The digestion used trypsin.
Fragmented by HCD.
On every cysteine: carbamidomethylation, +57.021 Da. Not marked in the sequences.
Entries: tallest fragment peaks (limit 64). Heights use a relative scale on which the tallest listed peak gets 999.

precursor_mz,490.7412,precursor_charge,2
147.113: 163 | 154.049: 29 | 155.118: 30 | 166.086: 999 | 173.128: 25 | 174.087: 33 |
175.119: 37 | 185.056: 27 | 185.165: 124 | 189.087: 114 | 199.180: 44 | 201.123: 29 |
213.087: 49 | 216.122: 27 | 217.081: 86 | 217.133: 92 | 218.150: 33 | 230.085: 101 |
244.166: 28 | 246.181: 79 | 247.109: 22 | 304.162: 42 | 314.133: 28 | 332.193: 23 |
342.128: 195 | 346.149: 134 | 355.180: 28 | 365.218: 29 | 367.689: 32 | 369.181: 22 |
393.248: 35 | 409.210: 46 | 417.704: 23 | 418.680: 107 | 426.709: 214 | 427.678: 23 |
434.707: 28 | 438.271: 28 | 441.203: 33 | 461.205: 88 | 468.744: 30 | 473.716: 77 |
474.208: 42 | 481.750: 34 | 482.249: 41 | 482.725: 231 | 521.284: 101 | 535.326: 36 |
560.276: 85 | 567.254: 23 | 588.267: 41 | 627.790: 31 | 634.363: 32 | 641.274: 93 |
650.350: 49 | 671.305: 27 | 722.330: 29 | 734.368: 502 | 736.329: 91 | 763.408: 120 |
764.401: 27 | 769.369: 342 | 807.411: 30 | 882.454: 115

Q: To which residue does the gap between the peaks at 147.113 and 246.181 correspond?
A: The two peaks differ by 99.068; this matches valine (V), residue mass 99.068.

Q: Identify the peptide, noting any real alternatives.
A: VM[+15.9949]PDEFVK
Match probability: 98%

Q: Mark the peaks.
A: y6 at 734.368; y1 at 147.113; y2 at 246.181; y3 at 393.248; y7^2+ at 441.203; y6^2+ at 367.689; b6-CH4SO at 671.305; b2 at 247.109

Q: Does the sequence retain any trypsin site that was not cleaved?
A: None present.